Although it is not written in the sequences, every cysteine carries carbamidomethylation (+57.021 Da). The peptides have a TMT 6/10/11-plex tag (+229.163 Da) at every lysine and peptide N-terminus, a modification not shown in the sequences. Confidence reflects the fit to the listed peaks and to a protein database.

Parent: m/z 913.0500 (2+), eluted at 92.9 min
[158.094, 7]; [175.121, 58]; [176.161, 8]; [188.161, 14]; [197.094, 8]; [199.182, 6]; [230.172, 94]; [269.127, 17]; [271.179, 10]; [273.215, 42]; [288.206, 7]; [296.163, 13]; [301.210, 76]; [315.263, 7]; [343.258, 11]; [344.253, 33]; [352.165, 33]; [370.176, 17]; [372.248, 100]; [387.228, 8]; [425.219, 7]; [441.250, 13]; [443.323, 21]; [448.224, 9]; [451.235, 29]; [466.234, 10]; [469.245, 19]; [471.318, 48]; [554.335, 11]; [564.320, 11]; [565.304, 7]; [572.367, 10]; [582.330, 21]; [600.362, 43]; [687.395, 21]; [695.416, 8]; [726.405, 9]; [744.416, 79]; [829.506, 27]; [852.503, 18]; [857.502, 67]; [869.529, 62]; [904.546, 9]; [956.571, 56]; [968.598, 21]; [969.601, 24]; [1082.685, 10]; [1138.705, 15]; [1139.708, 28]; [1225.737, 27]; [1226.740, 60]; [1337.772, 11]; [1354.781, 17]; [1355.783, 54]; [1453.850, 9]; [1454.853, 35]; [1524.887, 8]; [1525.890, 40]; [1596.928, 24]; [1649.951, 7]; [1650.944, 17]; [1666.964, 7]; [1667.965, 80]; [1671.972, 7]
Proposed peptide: AAVESGIVPGGGTVLIR - near certain
Molecular formula: C78[13C]4H142N21[15N]O24
Monoisotopic mass: 1824.0672 Da
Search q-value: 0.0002
Source protein: 60 kDa chaperonin (Dhaf_0735, B8FW13)
Residues: 395-411
Observed mass: 1824.085 Da
Ion assignments:
[158.094, 7] <y1-NH3>; [175.121, 58] <y1>; [176.161, 8] <unassigned>; [188.161, 14] <unassigned>; [197.094, 8] <unassigned>; [199.182, 6] <unassigned>; [230.172, 94] <cleaved tag>; [269.127, 17] <internal PGGG>; [271.179, 10] <y2-NH3>; [273.215, 42] <a1>; [288.206, 7] <y2>; [296.163, 13] <unassigned>; [301.210, 76] <b1>; [315.263, 7] <unassigned>; [343.258, 11] <unassigned>; [344.253, 33] <a2>; [352.165, 33] <unassigned>; [370.176, 17] <internal PGGGT>; [372.248, 100] <b2>; [387.228, 8] <unassigned>; [425.219, 7] <unassigned>; [441.250, 13] <unassigned>; [443.323, 21] <a3>; [448.224, 9] <unassigned>; [451.235, 29] <unassigned>; [466.234, 10] <unassigned>; [469.245, 19] <internal PGGGTV>; [471.318, 48] <b3>; [554.335, 11] <unassigned>; [564.320, 11] <unassigned>; [565.304, 7] <unassigned>; [572.367, 10] <a4>; [582.330, 21] <unassigned>; [600.362, 43] <b4>; [687.395, 21] <b5>; [695.416, 8] <unassigned>; [726.405, 9] <b6-H2O>; [744.416, 79] <b6>; [829.506, 27] <a7>; [852.503, 18] <y9-NH3>; [857.502, 67] <b7>; [869.529, 62] <y9>; [904.546, 9] <unassigned>; [956.571, 56] <b8>; [968.598, 21] <y10>; [969.601, 24] <y10 13C>; [1082.685, 10] <unassigned>; [1138.705, 15] <y12>; [1139.708, 28] <unassigned>; [1225.737, 27] <y13>; [1226.740, 60] <unassigned>; [1337.772, 11] <unassigned>; [1354.781, 17] <y14>; [1355.783, 54] <unassigned>; [1453.850, 9] <y15>; [1454.853, 35] <unassigned>; [1524.887, 8] <y16>; [1525.890, 40] <unassigned>; [1596.928, 24] <unassigned>; [1649.951, 7] <unassigned>; [1650.944, 17] <unassigned>; [1666.964, 7] <unassigned>; [1667.965, 80] <unassigned>; [1671.972, 7] <unassigned>

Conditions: Derived from Desulfitobacterium hafniense DCB-2. The proteins underwent trypsin digestion. MS instrument: Orbitrap Fusion Lumos | fragmentation: HCD.